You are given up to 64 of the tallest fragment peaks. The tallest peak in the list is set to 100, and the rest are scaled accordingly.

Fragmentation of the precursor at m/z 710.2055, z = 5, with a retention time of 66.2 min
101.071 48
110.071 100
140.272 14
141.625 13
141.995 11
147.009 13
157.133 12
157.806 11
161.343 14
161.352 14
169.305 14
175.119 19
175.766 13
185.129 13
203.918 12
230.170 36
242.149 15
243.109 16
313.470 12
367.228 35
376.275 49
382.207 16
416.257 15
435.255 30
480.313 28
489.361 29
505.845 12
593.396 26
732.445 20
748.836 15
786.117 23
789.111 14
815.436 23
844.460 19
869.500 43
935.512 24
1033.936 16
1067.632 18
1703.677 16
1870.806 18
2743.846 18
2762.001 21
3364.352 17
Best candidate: (tmt)-HLLHTVNRPDSELQLAAGNALVVHENLK(tmt) (confidence 90%)
Formula: C151[13C]8H262N44[15N]2O45 | Order taken from the database: H4-T5, V6-Q14, L15-L21, E25-N26
Labelled peaks:
101.071 48 Imm-Q
110.071 100 Imm-H
140.272 14 none
141.625 13 none
141.995 11 none
147.009 13 none
157.133 12 int. LA-CO
157.806 11 none
161.343 14 none
161.352 14 none
169.305 14 none
175.119 19 none
175.766 13 none
185.129 13 int. LA
203.918 12 none
230.170 36 intact tag
242.149 15 int. LQ
243.109 16 int. AGN
313.470 12 none
367.228 35 b1
376.275 49 y1
382.207 16 none
416.257 15 b5^2
435.255 30 y5^2
480.313 28 b2
489.361 29 y2
505.845 12 none
593.396 26 b3
732.445 20 y4
748.836 15 none
786.117 23 none
789.111 14 none
815.436 23 none
844.460 19 none
869.500 43 y5
935.512 24 b14^2
1033.936 16 none
1067.632 18 y7
1703.677 16 none
1870.806 18 none
2743.846 18 none
2762.001 21 none
3364.352 17 none

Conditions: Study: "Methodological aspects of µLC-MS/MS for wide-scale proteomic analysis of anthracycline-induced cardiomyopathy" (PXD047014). In terms of species, the sample is from Oryctolagus cuniculus. The enzyme used for digestion was trypsin. The peptide ions were fragmented by HCD; the mass spectrometer was Q Exactive.